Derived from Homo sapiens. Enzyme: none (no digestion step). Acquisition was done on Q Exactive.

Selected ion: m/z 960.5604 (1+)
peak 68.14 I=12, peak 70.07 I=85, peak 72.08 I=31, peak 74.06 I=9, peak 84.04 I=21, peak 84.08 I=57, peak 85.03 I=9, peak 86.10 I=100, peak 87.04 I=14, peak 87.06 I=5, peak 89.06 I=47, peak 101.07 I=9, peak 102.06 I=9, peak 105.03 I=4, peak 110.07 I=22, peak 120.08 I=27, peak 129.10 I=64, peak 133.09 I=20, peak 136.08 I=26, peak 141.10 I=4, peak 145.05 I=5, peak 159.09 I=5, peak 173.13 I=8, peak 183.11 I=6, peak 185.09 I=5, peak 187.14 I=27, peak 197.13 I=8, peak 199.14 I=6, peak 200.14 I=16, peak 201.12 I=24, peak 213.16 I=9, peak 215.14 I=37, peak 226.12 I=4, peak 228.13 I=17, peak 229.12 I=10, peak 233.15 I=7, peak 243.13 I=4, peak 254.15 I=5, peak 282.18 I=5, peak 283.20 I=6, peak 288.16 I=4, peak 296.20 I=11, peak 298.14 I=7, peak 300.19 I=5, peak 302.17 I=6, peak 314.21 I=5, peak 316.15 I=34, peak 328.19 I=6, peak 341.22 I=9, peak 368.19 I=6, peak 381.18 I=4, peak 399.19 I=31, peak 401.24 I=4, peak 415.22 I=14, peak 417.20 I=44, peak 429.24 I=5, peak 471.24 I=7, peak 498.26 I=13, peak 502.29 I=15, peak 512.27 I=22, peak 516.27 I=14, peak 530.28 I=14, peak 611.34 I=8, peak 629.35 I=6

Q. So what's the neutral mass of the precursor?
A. Multiplying (m/z − 1.00728) by 1 gives a neutral mass of 959.553 Da.

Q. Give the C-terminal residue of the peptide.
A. Leucine or isoleucine, symbol L/I.

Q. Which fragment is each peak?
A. 233.15 y(2) | 215.14 b(2) | 302.17 b(3) | 417.20 b(4) | 530.28 b(5) | 629.35 b(6) | 314.21 y(3)-H2O | 399.19 b(4)-H2O | 512.27 b(5)-H2O | 611.34 b(6)-H2O | 74.06 a(1) | 187.14 a(2) | 502.29 a(5) | 282.18 internal VVT-H2O | 298.14 internal LSD-H2O | 300.19 internal VVT | 316.15 internal LSD | 328.19 internal DIV | 415.22 internal SDIV | 429.24 internal LSDI | 72.08 V immonium | 86.10 L/I immonium

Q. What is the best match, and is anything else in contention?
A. TLSDIVVTL (99%)